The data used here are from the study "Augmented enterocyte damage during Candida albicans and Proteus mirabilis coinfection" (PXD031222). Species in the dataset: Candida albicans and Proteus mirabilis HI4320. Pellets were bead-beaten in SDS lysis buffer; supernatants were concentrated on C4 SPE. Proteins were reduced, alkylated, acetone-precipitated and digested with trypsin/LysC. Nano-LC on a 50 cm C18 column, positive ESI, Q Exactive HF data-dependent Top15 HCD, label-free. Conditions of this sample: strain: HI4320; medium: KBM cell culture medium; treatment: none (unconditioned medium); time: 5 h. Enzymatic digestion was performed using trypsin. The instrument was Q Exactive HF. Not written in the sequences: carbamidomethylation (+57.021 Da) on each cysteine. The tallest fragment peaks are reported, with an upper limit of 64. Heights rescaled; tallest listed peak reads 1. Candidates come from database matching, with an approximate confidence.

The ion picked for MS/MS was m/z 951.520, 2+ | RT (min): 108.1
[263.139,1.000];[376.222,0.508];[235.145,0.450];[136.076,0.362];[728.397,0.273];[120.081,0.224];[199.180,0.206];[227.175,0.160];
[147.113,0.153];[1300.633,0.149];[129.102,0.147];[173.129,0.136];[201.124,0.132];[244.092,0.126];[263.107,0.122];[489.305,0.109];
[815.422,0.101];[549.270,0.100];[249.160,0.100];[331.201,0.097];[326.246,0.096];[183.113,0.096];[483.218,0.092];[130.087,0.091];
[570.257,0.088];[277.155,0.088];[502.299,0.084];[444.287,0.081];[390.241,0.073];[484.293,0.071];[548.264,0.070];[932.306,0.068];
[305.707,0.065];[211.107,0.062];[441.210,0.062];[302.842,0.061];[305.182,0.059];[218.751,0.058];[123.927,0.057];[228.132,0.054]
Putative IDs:
1. VYIILGSNLNSPEQQVK [secure, 99%]
Modifications: none
Formula: C85H140N22O27
Monoisotopic mass: 1901.0258 Da
Share of listed intensity explained: 69%
Cleavages seen: 8 of 16
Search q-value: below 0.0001
Organism: Proteus mirabilis
Precursor neutral mass: 1901.025 Da
Peak labels: 263.139: b2 | 376.222: b3 | 235.145: a2 | 136.076: immonium Y | 728.397: y6 | 199.180: II-28 internal | 227.175: II internal | 147.113: y1 | 1300.633: y12 | 129.102: y1-18 | 489.305: b4 | 815.422: y7 | 249.160: YI-28 internal | 483.218: PEQQ internal | 130.087: y1-17 | 277.155: YI internal | 502.299: y4 | 390.241: YII internal | 228.132: NL internal